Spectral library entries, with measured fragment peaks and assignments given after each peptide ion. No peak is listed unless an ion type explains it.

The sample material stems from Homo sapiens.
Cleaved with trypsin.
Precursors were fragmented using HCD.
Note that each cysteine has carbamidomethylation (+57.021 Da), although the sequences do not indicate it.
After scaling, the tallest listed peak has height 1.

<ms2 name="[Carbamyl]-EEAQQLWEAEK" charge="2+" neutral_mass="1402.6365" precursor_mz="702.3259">
<mz>129.102 130.086 145.061 147.113 159.092 173.056 200.103 242.150 257.124 258.145 276.156 284.088 300.171 302.098 311.135 316.129 328.162 329.145 347.192 373.135 387.168 411.204 429.213 457.206 458.226 476.234 507.259 629.252 662.314 775.397 885.454 886.428 903.456 1013.513 1014.489 1031.516 1102.554</mz>
<rel>0.28 0.20 0.29 0.43 0.17 1.00 0.20 0.09 0.20 0.12 0.18 0.07 0.09 0.59 0.20 0.16 0.13 0.12 0.38 0.29 0.11 0.10 0.08 0.11 0.10 0.40 0.10 0.14 0.66 0.37 0.10 0.20 0.32 0.08 0.18 0.18 0.17</rel>
<assignment>"y1-H2O" "y1-NH3" "a1" "y1" "immonium W" "b1" "internal AQ" "internal QL" "internal QQ" "y2-H2O" "y2" "b2-H2O" "internal LW" "b2" "internal EAQ-H2O" "internal WE" "internal AQQ" "internal EAQ" "y3" "b3" "internal WEA" "internal LWE-H2O" "internal LWE" "internal EAQQ" "y4-H2O" "y4" "y8-H2O++" "b5" "y5" "y6" "y7-H2O" "y7-NH3" "y7" "y8-H2O" "y8-NH3" "y8" "y9"</assignment>
</ms2>
Match probability: 99%